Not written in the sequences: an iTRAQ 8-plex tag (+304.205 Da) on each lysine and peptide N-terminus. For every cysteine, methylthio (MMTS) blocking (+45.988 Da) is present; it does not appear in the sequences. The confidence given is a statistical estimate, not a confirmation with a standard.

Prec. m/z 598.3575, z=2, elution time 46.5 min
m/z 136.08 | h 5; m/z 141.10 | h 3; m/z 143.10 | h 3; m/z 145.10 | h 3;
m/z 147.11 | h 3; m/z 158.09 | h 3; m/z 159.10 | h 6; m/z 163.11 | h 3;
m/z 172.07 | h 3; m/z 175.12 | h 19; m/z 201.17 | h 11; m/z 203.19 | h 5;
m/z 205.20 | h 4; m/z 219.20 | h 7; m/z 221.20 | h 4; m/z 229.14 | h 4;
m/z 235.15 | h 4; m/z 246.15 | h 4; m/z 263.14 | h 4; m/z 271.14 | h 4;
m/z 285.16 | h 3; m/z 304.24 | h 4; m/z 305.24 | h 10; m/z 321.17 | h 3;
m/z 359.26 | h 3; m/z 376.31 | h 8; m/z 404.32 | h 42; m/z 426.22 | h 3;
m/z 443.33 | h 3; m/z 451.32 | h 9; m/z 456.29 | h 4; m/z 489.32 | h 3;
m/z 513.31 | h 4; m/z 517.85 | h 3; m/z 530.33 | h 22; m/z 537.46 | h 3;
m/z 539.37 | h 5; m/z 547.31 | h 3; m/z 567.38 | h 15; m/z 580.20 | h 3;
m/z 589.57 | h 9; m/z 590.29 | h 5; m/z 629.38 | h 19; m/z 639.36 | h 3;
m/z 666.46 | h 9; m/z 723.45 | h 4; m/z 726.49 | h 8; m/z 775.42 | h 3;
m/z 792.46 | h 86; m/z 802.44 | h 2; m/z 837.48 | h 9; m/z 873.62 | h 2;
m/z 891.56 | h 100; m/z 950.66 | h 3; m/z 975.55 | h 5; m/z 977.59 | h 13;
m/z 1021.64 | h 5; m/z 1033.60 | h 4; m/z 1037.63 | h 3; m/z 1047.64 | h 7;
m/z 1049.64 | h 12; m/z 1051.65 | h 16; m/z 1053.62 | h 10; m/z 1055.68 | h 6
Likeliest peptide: VYVGNLAR (0.99)
Calculated monoisotopic mass: 1194.7028 Da | Precursor error: -1.9 ppm | Matched intensity: 48% | Backbone bonds with an ion: 7 of 7 | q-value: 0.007 | Neutral mass: 1194.700 Da | Order not fixed by the main ion series: none
Fragment assignments:
m/z 136.08 | h 5 | ion Imm-Y; m/z 141.10 | h 3 | ion n/a; m/z 143.10 | h 3 | ion n/a; m/z 145.10 | h 3 | ion n/a;
m/z 147.11 | h 3 | ion n/a; m/z 158.09 | h 3 | ion y1-NH3; m/z 159.10 | h 6 | ion n/a; m/z 163.11 | h 3 | ion n/a;
m/z 172.07 | h 3 | ion n/a; m/z 175.12 | h 19 | ion y1; m/z 201.17 | h 11 | ion n/a; m/z 203.19 | h 5 | ion n/a;
m/z 205.20 | h 4 | ion n/a; m/z 219.20 | h 7 | ion n/a; m/z 221.20 | h 4 | ion n/a; m/z 229.14 | h 4 | ion y2-NH3;
m/z 235.15 | h 4 | ion n/a; m/z 246.15 | h 4 | ion y2; m/z 263.14 | h 4 | ion n/a; m/z 271.14 | h 4 | ion n/a;
m/z 285.16 | h 3 | ion n/a; m/z 304.24 | h 4 | ion n/a; m/z 305.24 | h 10 | ion n/a; m/z 321.17 | h 3 | ion n/a;
m/z 359.26 | h 3 | ion y3; m/z 376.31 | h 8 | ion a1; m/z 404.32 | h 42 | ion b1; m/z 426.22 | h 3 | ion n/a;
m/z 443.33 | h 3 | ion n/a; m/z 451.32 | h 9 | ion n/a; m/z 456.29 | h 4 | ion y4-NH3; m/z 489.32 | h 3 | ion n/a;
m/z 513.31 | h 4 | ion y5-NH3; m/z 517.85 | h 3 | ion n/a; m/z 530.33 | h 22 | ion y5; m/z 537.46 | h 3 | ion n/a;
m/z 539.37 | h 5 | ion a2; m/z 547.31 | h 3 | ion n/a; m/z 567.38 | h 15 | ion b2; m/z 580.20 | h 3 | ion n/a;
m/z 589.57 | h 9 | ion precursor-H2O++; m/z 590.29 | h 5 | ion n/a; m/z 629.38 | h 19 | ion y6; m/z 639.36 | h 3 | ion n/a;
m/z 666.46 | h 9 | ion b3; m/z 723.45 | h 4 | ion b4; m/z 726.49 | h 8 | ion n/a; m/z 775.42 | h 3 | ion y7-NH3;
m/z 792.46 | h 86 | ion y7; m/z 802.44 | h 2 | ion n/a; m/z 837.48 | h 9 | ion b5; m/z 873.62 | h 2 | ion n/a;
m/z 891.56 | h 100 | ion n/a; m/z 950.66 | h 3 | ion b6; m/z 975.55 | h 5 | ion n/a; m/z 977.59 | h 13 | ion n/a;
m/z 1021.64 | h 5 | ion b7; m/z 1033.60 | h 4 | ion n/a; m/z 1037.63 | h 3 | ion n/a; m/z 1047.64 | h 7 | ion n/a;
m/z 1049.64 | h 12 | ion n/a; m/z 1051.65 | h 16 | ion n/a; m/z 1053.62 | h 10 | ion n/a; m/z 1055.68 | h 6 | ion n/a

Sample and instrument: The sample is from Vitis vinifera. Conditions of this sample: strain: 41B embryogenic cell line; material: nuclei of embryogenic suspension cells; medium: half-strength MS medium with glycerol, maltose and naphthoxyacetic acid; extract: NaCl fraction (nucleosolic proteins); itraq mix: wild type (4 channels) and VvMSA-RNAi (4 channels). The protein sample was treated with trypsin for digestion. Spectrometer: LTQ Orbitrap Velos. Fragments were measured at unit resolution, so match them within 0.5 m/z.